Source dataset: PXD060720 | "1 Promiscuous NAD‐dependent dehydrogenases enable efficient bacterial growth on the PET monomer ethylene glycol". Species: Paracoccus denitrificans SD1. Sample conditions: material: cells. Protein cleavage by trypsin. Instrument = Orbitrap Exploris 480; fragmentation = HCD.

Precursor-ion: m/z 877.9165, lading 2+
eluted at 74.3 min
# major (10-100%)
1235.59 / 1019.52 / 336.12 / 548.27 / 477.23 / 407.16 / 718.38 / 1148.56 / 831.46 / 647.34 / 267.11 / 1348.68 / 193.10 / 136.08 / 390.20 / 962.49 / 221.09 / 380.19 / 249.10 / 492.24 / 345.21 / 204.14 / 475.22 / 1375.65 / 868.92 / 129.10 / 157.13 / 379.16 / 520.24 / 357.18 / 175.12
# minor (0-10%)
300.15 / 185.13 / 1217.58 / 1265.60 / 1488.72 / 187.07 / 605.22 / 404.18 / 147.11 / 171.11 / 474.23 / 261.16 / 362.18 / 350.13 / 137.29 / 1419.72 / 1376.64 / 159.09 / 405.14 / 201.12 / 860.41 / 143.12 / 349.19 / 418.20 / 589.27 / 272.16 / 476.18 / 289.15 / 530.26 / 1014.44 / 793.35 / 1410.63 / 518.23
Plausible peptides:
* GYDALSEGMLAVASGEGK, probability 0.99
Modified residues: none | Chemical formula: C74H119N19O28S | Calculated monoisotopic mass: 1753.8193 Da | Precursor error: -0.5 ppm | Share of listed intensity explained: 79% | Backbone bonds with an ion: 15 of 17 | Stretches of unproven order: G1-Y2, G15-E16
Annotated peaks: 1235.59 is y13 | 1019.52 is y11 | 336.12 is b3 | 548.27 is y6 | 477.23 is y5 | 407.16 is b4 | 718.38 is y8 | 1148.56 is y12 | 831.46 is y9 | 647.34 is y7 | 1348.68 is y14 | 193.10 is a2 | 136.08 is imm Y | 390.20 is y4 | 962.49 is y10 | 221.09 is b2 | 492.24 is a5 | 204.14 is y2 | 868.92 is p-H2O++ | 129.10 is y1-H2O | 157.13 is int(AL-CO) | 379.16 is a4 | 520.24 is b5 | 300.15 is int(DAL) | 185.13 is int(AL) | 1217.58 is y13-H2O | 187.07 is int(DA) | 147.11 is y1 | 171.11 is int(AV) | 350.13 is int(YDA) | 1419.72 is y15 | 405.14 is int(SEGM) | 201.12 is int(LS) | 143.12 is int(AV-CO) | 272.16 is int(ALS) | 530.26 is y6-H2O